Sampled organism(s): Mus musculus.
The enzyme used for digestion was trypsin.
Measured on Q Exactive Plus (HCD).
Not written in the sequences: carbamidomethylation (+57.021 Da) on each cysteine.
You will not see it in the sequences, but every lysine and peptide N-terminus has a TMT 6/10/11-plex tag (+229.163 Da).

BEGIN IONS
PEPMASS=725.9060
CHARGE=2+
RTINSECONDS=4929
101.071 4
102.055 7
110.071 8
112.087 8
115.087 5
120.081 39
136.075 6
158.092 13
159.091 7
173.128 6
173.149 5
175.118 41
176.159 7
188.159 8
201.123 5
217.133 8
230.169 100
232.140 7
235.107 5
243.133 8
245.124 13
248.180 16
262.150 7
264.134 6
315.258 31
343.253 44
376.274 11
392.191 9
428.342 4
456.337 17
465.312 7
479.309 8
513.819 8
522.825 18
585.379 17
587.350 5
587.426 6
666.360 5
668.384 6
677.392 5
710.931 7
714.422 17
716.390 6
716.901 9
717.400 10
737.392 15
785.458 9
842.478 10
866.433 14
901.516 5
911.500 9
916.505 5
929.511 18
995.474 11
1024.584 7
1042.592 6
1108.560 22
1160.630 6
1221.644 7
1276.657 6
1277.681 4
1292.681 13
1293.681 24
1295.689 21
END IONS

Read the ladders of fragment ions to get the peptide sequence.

The precursor ion (m/z 725.9060, charge 2+) has a neutral mass of 1449.797 Da.

y-ion ladder, read starting at the C-terminus, from H2O plus a proton (19.018):
y1 175.118: +156.100 = R
y2 262.150: +87.032 = S
y 666.360: +404.210 = an unresolved gap
y 737.392: +71.032 = A
y 866.433: +129.041 = E
y 995.474: +129.041 = E
y 1108.560: +113.086 = L/I
Between the last y ion and the whole peptide (MH+): 342.24 = L/I with the terminal +229.16

We read the b series from the N-terminus, starting from a proton (1.007):
b1 343.253: +342.246 = L/I with the terminal +229.16
b2 456.337: +113.084 = L/I
b3 585.379: +129.042 = E
b4 714.422: +129.043 = E
b5 785.458: +71.036 = A
b6 842.478: +57.020 = G
b7 929.511: +87.033 = S
b8 1042.592: +113.081 = L/I
End of the b ladder to MH+ - H2O: 390.20 = an unresolved gap

Given the precursor mass, the b ion at 1042.592 and the y ion at 262.150 break bonds that are 147.07 apart: F

The match is the peptide LLEEAGSLFSR. Its calculated mass is 1449.803 Da. Note that the steps do not separate L from I.

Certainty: confident, 99%
Fragment annotation: 230.169 is whole tag | 343.253 is b1 | 175.118 is y1 | 120.081 is imm(F) | 315.258 is a1 | 1108.560 is y10 | 929.511 is b7 | 585.379 is b3 | 714.422 is b4 | 456.337 is b2 | 737.392 is y7 | 866.433 is y8 | 245.124 is y2-NH3 | 158.092 is y1-NH3 | 995.474 is y9 | 717.400 is precursor-NH3²⁺ | 842.478 is b6 | 911.500 is b7-H2O | 785.458 is b5 | 392.191 is y3-NH3 | 716.901 is precursor-H2O²⁺ | 243.133 is int(LE) | 112.087 is imm(R-NH3) | 102.055 is imm(E) | 1024.584 is b8-H2O | 262.150 is y2 | 173.128 is int(SL-CO) | 1042.592 is b8 | 201.123 is int(SL) | 235.107 is int(FS) | 901.516 is a7 | 666.360 is y6 | 428.342 is a2